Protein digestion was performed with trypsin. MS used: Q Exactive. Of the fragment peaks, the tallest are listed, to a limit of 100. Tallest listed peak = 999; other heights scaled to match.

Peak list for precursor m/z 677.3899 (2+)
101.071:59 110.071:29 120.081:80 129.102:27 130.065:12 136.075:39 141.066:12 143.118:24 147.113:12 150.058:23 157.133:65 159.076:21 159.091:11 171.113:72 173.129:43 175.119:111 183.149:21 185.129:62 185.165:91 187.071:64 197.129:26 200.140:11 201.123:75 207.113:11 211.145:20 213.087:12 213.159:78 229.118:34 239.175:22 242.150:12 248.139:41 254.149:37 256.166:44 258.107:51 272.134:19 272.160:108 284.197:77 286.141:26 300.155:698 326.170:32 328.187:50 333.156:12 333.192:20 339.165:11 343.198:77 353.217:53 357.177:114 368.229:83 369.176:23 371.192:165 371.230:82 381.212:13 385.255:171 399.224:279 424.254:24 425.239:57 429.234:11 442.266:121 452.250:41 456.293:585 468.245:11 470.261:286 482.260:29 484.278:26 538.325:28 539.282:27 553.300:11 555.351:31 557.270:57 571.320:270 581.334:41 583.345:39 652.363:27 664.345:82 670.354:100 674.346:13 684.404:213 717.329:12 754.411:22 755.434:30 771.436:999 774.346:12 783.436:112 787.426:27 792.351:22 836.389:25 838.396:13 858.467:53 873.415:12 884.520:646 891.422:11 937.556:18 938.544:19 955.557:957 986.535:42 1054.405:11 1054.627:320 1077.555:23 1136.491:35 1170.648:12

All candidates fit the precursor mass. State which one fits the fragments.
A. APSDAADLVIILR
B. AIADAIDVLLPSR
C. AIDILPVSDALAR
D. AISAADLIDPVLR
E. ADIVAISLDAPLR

Candidate E: ADIVAISLDAPLR. Matched b and y ion counts: 1 for A, 4 for B, 4 for C, 5 for D and 14 for E.

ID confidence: 99%
Annotated peaks: VA-CO internal (143.118), AI-CO internal (157.133), a(2) (159.076), VA internal (171.113), IS-CO internal (173.129), y(1) (175.119), PL-CO internal (183.149), AI internal (185.129), IV-CO internal (185.165), b(2) (187.071), IS internal (201.123), PL internal (211.145), IV internal (213.159), DI internal (229.118), a(3) (272.160), IVA internal (284.197), b(3) (300.155), DIV internal (328.187), y(3)-NH3 (368.229), a(4) (371.230), b(4)-H2O (381.212), y(3) (385.255), b(4) (399.224), ISLD internal (429.234), a(5) (442.266), b(5)-H2O (452.250), y(4) (456.293), b(5) (470.261), a(6) (555.351), y(5) (571.320), b(6) (583.345), b(7)-H2O (652.363), y(6) (684.404), y(7)-NH3 (754.411), y(7) (771.436), y(8) (884.520), y(9) (955.557), y(10) (1054.627)